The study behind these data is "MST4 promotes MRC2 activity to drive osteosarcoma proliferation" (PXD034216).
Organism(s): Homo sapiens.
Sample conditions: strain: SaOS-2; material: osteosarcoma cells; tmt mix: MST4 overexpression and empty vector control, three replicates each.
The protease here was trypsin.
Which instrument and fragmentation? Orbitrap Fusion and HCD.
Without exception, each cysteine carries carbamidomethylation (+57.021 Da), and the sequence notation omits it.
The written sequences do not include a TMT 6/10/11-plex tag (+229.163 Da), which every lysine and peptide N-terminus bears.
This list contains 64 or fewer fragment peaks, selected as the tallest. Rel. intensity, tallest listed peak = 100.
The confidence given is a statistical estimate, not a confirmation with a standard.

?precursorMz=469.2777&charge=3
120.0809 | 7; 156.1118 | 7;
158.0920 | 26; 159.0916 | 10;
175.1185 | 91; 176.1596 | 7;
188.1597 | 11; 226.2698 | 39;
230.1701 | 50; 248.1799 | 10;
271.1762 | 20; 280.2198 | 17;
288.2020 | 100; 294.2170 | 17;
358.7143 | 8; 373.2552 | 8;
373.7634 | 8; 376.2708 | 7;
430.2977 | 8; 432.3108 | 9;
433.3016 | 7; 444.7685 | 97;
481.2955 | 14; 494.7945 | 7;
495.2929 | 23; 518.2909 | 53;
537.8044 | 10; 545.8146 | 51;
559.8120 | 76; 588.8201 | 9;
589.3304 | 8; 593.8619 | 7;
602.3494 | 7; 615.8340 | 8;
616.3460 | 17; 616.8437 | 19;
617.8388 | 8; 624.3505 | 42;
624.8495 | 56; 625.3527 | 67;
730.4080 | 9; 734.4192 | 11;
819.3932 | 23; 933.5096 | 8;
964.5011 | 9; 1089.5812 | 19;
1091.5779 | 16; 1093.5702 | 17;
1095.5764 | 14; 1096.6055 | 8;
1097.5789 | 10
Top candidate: KWDTEIR, highly likely
Elemental formula: C58[13C]8H106N14[15N]2O17; Precursor mass error: -1.3 ppm; Share of listed intensity explained: 49%; Backbone bonds with an ion: 5 of 6; Protein's organism: Homo sapiens
Interpreted peaks: {"y1 +R": 175.1185, "y2 +I": 288.2020, "y4 +TE": 518.2909, "y6 +WD": 819.3932, "b1^2 +K": 294.2170, "b3^2 +WD": 444.7685, "b4^2 +T": 495.2929, "b5^2 +E": 559.8120, "y1-NH3": 158.0920, "y2-NH3": 271.1762, "W immonium": 159.0916, "whole tag": 230.1701}